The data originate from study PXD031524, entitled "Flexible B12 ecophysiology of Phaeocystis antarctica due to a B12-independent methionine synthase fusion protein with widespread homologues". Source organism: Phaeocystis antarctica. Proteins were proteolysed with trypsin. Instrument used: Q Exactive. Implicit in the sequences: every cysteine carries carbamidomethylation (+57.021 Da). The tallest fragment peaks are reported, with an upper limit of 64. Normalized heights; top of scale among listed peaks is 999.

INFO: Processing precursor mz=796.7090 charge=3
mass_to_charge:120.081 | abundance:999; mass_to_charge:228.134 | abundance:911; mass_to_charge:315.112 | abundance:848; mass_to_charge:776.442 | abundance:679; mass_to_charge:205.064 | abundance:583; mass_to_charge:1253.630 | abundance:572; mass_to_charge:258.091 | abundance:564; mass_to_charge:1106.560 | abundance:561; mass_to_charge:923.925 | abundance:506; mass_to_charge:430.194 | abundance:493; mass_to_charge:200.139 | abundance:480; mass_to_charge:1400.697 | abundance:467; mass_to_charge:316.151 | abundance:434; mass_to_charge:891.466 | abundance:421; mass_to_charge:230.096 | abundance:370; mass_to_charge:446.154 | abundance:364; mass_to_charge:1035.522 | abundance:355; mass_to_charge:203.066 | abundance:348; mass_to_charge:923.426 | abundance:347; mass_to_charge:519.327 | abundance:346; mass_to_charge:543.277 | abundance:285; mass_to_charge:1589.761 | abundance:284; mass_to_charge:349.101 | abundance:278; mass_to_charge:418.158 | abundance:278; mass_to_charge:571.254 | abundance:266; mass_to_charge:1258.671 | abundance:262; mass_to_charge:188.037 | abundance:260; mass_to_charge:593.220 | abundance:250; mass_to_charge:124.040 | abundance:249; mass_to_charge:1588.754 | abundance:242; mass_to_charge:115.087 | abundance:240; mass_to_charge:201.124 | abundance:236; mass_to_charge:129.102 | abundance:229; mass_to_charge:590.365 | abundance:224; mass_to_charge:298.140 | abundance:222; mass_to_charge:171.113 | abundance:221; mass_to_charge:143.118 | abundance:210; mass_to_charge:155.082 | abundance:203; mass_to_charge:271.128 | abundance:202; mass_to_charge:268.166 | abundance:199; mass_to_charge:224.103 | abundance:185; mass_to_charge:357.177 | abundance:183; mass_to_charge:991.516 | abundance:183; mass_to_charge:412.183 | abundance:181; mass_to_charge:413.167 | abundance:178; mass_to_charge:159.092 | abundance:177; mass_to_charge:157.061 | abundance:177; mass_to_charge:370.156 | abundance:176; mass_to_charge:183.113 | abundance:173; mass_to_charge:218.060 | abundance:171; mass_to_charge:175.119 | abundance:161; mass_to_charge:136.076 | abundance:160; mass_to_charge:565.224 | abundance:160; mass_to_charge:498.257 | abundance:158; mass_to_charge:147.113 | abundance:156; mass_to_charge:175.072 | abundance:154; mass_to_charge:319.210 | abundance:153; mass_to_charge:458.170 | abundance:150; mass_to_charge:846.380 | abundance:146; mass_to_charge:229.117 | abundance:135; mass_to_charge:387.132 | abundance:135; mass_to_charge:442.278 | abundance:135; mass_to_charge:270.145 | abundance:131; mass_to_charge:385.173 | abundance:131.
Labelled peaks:
  147.113 y(1) +K
  1035.522 y(8)
  1106.560 y(9) +A
  1253.630 y(10) +F
  1400.697 y(11) +F
  1588.754 y(13) +GM
  923.426 y(15)^2 +PC
  203.066 b(2) +SD
  316.151 b(3) +I
  430.194 b(4) +N
  543.277 b(5) +L
  129.102 y(1)-H2O
  200.139 y(3)-NH3^2
  298.140 b(3)-H2O
  412.183 b(4)-H2O
  413.167 b(4)-NH3
  175.072 a(2)
  315.112 int(PCG)
  349.101 int(CGM)
  446.154 int(PCGM)
  593.220 int(PCGMF)
  120.081 imm(F)
  159.092 imm(W)
  923.925 y(15)^2 isotope
  1589.761 y(13) isotope
Interpretation: SDINLPCGMFFAQDW(diox)ASLRK - 80%
Observed mass: 2387.105 Da